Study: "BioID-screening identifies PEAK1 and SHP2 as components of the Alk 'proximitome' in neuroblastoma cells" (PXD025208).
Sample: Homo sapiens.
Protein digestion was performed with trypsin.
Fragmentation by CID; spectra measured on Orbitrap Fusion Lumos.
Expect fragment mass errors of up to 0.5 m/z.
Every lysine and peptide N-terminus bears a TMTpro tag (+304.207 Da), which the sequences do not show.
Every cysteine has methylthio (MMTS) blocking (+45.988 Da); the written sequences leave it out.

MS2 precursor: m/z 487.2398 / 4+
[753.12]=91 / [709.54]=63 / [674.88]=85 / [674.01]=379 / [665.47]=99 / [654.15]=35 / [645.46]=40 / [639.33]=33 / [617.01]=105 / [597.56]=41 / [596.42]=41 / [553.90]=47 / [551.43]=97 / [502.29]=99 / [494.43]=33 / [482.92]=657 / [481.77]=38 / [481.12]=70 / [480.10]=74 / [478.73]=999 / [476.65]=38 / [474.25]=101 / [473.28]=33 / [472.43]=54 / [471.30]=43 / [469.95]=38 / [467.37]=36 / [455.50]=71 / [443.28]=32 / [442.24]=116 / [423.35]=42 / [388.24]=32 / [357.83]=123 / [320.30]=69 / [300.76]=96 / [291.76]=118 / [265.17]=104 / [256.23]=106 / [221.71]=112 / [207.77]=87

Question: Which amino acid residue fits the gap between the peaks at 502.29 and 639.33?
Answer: Subtraction gives 137.04, which matches the residue mass of histidine (H) (137.06).

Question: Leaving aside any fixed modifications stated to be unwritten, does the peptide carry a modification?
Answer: The answer is no.

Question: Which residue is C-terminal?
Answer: R = arginine.

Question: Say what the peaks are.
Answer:
- parent-H2O++++, 482.92
- y11++, 674.01
- b4++, 357.83
- b1, 442.24
- b1++, 221.71
- y2-H2O or b2-H2O++, 256.23
- y10++, 617.01
- b2++, 265.17
- y4, 502.29
- y9++, 551.43
- b3++, 300.76
- y13++ or y6, 753.12
- y5++, 320.30
- y12++, 709.54
- b7++, 553.90
- b5++, 423.35
- b8++, 597.56
- y5, 639.33
- y8++, 494.43
- b1 isotope, 443.28
- y3, 388.24

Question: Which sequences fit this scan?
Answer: HSANMNFSNHNNVR - very high, 99%

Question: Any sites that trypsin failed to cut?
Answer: Missed sites: 0.

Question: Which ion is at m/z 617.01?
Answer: The peak at m/z 617.01 belongs to y10++, i.e. the last 10 residues (MNFSNHNNVR), charge 2+.